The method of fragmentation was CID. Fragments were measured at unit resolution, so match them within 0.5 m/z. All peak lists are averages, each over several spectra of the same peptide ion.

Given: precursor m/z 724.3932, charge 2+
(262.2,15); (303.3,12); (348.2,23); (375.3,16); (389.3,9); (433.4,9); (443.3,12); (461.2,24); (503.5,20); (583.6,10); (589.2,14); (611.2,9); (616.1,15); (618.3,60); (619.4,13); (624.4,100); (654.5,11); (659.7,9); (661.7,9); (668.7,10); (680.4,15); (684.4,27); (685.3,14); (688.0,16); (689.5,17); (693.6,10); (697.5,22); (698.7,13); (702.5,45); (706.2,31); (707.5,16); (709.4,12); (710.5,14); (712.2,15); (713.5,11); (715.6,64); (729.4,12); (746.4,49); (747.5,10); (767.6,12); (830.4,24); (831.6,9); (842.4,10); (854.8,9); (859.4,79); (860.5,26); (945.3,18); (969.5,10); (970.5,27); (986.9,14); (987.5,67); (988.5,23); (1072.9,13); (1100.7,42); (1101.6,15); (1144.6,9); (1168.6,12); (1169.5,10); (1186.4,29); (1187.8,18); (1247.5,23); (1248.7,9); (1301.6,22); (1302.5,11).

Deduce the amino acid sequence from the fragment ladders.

The uncharged mass of the precursor at m/z 724.3932 (2+) is 1446.772 Da.

y ladder as read from the C-terminus, with water plus a proton (19.018) as the base:
y2 262.2: +243.2 = a mass that would fit D + K/Q, or E + N, or G + W, or R + S
y3 375.3: +113.1 = L/I
y4 503.5: +128.2 = K/Q
y5 618.3: +114.8 = D
y6 746.4: +128.1 = K/Q
y7 859.4: +113.0 = L/I
y8 987.5: +128.1 = K/Q
y9 1100.7: +113.2 = L/I
y10 1247.5: +146.8 = F
From the final y ion to the full peptide (MH+): 200.3 = a mass that would fit A + E, or C + P, or L/I + S, or T + V

b series, N-terminal end first, starting from the mass of a proton (1.007):
b ion 348.2: +347.2 = a gap, left open
b ion 461.2: +113.0 = L/I
b ion 589.2: +128.0 = K/Q
b ion 702.5: +113.3 = L/I
b ion 830.4: +127.9 = K/Q
b ion 945.3: +114.9 = D
b ion 1301.6: +356.3 = a gap, left open
From: last b ion; to: whole peptide (MH+ - H2O); difference: 128.2 = K/Q

b 1301.6 plus y 262.2 differs from the neutral mass plus two protons by 115.0 = D

From these steps alone: <200.3>FL(K/Q)L(K/Q)D(K/Q)LD(K/Q). Mass does not tell L from I, so L stands for either.

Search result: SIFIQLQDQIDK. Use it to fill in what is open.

200.3: SI, 200.116 by calculation
Peptide mass: 1446.772 Da (calculated).

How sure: very high, 99%
Assigned peaks: 262.2 (y2), 348.2 (b3), 375.3 (y3), 433.4 (a4), 443.3 (b4-H2O), 461.2 (b4), 503.5 (y4), 589.2 (b5), 618.3 (y5), 619.4 (y5 iso1), 624.4 (y10^2), 684.4 (b6-H2O), 685.3 (b6-H2O iso1), 702.5 (b6), 715.6 (p-H2O^2), 746.4 (y6), 747.5 (y6 iso1), 830.4 (b7), 831.6 (b7 iso1), 842.4 (y7-NH3), 859.4 (y7), 860.5 (y7 iso1), 945.3 (b8), 969.5 (y8-H2O), 970.5 (y8-NH3), 987.5 (y8), 988.5 (y8 iso1), 1100.7 (y9), 1101.6 (y9 iso1), 1168.6 (b10-H2O), 1169.5 (b10-H2O iso1), 1247.5 (y10), 1248.7 (y10 iso1), 1301.6 (b11), 1302.5 (b11 iso1)